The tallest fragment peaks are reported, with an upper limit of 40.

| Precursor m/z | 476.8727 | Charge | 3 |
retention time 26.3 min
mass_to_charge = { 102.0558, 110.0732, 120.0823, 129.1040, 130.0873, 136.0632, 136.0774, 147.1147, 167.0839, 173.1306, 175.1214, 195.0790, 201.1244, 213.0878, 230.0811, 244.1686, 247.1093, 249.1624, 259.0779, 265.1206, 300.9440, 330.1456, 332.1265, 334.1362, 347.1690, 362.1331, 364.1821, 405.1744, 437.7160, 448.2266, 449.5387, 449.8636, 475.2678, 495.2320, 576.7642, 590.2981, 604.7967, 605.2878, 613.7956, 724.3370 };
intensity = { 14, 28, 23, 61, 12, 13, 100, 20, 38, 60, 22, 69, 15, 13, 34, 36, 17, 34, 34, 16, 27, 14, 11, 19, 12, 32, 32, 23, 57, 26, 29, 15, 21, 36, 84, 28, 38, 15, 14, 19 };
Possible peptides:
- EM(ox)YDFHDKGDR (0.99)
Elemental formula: C60H85N17O22S | Calculated monoisotopic mass: 1427.5776 Da | Precursor mass error: +13.1 ppm | Cleavages seen: 8 of 10
Ions assigned:
175.1214  y1 +R
347.1690  y3 +GD
475.2678  y4 +K
590.2981  y5 +D
364.1821  y6^2+ +H
437.7160  y7^2+ +F
495.2320  y8^2+ +D
576.7642  y9^2+ +Y
330.1456  y3-NH3
213.0878  b2-CH4SO
259.0779  b2-H2O
102.0558  a1
110.0732  Imm-H
120.0823  Imm-F
136.0774  Imm-Y

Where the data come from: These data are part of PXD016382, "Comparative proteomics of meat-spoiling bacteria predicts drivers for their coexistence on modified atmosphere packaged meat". Recorded for this sample: material: bacterial cells; medium: meat simulation medium; time: exponential growth phase. The digest was prepared with trypsin. Measured on Q Exactive HF-X (HCD).